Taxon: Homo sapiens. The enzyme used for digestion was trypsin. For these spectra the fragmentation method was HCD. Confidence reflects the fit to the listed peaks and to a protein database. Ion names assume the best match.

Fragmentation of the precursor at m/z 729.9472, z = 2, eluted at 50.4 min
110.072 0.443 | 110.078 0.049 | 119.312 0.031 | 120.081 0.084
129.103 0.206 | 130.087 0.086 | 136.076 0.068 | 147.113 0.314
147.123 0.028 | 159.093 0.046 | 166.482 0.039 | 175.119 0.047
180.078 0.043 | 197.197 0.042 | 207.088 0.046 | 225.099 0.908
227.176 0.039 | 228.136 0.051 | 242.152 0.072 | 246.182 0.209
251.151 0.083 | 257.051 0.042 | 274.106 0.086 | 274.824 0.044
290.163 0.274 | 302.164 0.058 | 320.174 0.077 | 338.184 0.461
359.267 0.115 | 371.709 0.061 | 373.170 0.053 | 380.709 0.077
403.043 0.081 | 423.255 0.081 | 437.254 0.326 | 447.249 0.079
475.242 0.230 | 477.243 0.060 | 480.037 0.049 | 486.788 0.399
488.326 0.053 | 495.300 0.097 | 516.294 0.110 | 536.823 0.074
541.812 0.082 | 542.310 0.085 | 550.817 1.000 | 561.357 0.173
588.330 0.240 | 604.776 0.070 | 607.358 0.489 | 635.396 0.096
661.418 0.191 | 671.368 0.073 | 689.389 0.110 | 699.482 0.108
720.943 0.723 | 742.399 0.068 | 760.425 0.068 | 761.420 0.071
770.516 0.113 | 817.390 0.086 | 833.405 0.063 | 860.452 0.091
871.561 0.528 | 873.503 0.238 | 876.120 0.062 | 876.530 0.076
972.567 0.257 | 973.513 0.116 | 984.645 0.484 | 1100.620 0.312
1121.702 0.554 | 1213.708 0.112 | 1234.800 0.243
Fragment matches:
110.072 → imm. H
129.103 → y1-H2O
130.087 → y1-NH3
147.113 → y1
207.088 → b2-H2O
225.099 → b2
228.136 → int. VQ
242.152 → int. QL
246.182 → y2
251.151 → int. LH
320.174 → b3-H2O
338.184 → b3
359.267 → y3
371.709 → b7-H2O++
380.709 → b7++
437.254 → b8++
447.249 → a4
475.242 → b4
486.788 → b9++
541.812 → b10-H2O++
542.310 → b10-NH3++
550.817 → b10++
561.357 → y10++
588.330 → b5
607.358 → b11++
661.418 → y12++
671.368 → b6-H2O
699.482 → y6
720.943 → parent-H2O++
742.399 → b7-H2O
770.516 → y7
871.561 → y8
873.503 → b8
972.567 → b9
984.645 → y9
1100.620 → b10
1121.702 → y10
1213.708 → b11
1234.800 → y11
Matches: {"HSLHLTALVQLVK": "99%"}
Modifications: none
Chemical formula: C67H115N19O17
Mass error: +5.5 ppm
Explained intensity: 80%
Protein: Protein KRBA1 (KRBA1, A5PL33)
Stretches of unproven order: none